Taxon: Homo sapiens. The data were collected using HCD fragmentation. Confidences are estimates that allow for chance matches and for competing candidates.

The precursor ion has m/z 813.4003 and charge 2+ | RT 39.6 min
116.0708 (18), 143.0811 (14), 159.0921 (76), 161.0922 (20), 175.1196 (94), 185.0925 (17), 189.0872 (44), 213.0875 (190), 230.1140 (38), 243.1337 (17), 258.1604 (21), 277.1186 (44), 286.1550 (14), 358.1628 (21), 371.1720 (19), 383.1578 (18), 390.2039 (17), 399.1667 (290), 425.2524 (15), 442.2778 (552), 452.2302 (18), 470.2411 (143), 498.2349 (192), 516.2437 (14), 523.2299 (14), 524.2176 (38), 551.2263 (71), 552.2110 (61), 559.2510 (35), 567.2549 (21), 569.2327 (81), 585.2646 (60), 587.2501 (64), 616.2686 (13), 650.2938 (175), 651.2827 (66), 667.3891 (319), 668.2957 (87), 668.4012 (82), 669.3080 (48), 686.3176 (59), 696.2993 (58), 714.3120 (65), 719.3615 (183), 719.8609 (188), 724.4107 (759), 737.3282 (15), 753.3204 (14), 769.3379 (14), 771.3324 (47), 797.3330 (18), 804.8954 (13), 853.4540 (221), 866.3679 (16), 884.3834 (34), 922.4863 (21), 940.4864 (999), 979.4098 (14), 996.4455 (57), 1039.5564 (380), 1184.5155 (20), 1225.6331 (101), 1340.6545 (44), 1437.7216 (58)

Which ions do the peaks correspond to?
175.1196 = y1 +R, 442.2778 = y4 +PGL, 667.3891 = y6 +PQ, 724.4107 = y7 +G, 853.4540 = y8 +E, 940.4864 = y9 +S, 1039.5564 = y10 +V, 1225.6331 = y11 +W, 1340.6545 = y12 +D, 1437.7216 = y13 +P, 719.3615 = y13++, 189.0872 = b2 +ST, 587.2501 = b5 +PDW, 686.3176 = b6 +V, 1184.5155 = b11, 425.2524 = y4-NH3, 383.1578 = b4-H2O, 569.2327 = b5-H2O, 884.3834 = b8-H2O, 161.0922 = a2, 559.2510 = a5, 804.8954 = precursor-NH3++, 185.0925 = int(PD-CO), 213.0875 = int(PD), 258.1604 = int(WV-CO), 286.1550 = int(WV), 399.1667 = int(PDW), 498.2349 = int(PDWV), 585.2646 = int(PDWVS), 714.3120 = int(PDWVSE), 159.0921 = imm W, 719.8609 = y13++ isotope

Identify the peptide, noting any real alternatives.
{"STPDWVSEGPQPGLR": "99%"}

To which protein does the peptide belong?
Mitotic interactor and substrate of PLK1 (MISP, Q8IVT2), residues 376 to 390.